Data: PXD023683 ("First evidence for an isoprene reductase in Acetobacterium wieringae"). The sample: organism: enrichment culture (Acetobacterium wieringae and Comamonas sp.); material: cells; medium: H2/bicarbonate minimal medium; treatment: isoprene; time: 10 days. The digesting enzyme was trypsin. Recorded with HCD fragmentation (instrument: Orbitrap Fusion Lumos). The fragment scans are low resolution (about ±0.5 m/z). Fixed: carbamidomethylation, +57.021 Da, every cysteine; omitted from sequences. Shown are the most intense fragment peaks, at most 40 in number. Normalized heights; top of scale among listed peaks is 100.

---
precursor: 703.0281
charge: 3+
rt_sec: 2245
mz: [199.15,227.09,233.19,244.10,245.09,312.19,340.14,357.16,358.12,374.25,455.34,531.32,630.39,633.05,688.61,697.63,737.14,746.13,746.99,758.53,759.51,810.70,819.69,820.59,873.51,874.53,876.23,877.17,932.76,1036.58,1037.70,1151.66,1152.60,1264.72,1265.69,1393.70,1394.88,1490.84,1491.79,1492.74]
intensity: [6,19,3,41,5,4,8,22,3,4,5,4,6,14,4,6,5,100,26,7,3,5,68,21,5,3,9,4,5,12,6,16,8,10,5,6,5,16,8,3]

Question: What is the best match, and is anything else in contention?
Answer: DQLIFPEIDYDKVEQVR (0.99)

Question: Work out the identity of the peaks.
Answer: 746.13 (y12²⁺), 819.69 (y13²⁺), 244.10 (b2), 357.16 (b3), 227.09 (b2-NH3), 1151.66 (y9), 1490.84 (y12), 633.05 (y10²⁺), 1036.58 (y8), 1264.72 (y10), 876.23 (y14²⁺), 1152.60 (y9 13C), 340.14 (b3-NH3), 1491.79 (y12 13C), 758.53 (y6), 630.39 (y5), 697.63 (y11²⁺), 1393.70 (y11), 1037.70 (y8 13C), 873.51 (y7), 932.76 (y15²⁺), 1265.69 (y10 13C), 737.14 (y12-H2O²⁺), 1394.88 (y11 13C), 531.32 (y4), 688.61 (y11-H2O²⁺), 358.12 (b3 13C), 759.51 (y6 13C), 874.53 (y7 13C)

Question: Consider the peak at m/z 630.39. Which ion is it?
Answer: The identity of the m/z 630.39 peak is y5: the last 5 residues (VEQVR), charge 1+.